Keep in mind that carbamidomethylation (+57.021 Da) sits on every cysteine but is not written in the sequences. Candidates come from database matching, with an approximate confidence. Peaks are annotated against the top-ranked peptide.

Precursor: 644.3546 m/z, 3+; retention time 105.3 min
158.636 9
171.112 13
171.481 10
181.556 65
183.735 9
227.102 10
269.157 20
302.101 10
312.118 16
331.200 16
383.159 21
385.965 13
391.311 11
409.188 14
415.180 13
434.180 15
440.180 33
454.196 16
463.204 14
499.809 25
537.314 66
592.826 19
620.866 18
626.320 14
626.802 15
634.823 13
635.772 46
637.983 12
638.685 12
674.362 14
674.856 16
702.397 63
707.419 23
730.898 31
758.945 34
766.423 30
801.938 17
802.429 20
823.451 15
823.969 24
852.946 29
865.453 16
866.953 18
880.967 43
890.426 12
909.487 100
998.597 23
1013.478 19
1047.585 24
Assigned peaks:
b2: 171.112
b4: 415.180
y9++: 499.809
y11++: 620.866
parent-NH3+++: 638.685
y12++: 702.397
y13++: 758.945
y14++: 823.451
y15++: 880.967
y16++: 909.487
y9: 998.597
Leading candidate: IGDELYLEPLKDGLSLR (confidence 90%)
Formula: C87H143N21O28
Theoretical neutral mass: 1930.0411 Da
Neutral mass: 1930.042 Da

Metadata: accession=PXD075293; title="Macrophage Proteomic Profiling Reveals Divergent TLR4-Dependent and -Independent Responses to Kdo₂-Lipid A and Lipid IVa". Derived from Mus musculus. Sample conditions: strain: immortalized bone-marrow-derived macrophages (iBMDM); material: cells; genotype: wild type; treatment: Pam3CSK4 priming then transfected Kdo2-lipid A (double stimulation); time: 6 h priming then 24 h transfection. The proteins underwent trypsin digestion. Instrument used: LTQ Orbitrap Elite. Fragmentation used: HCD.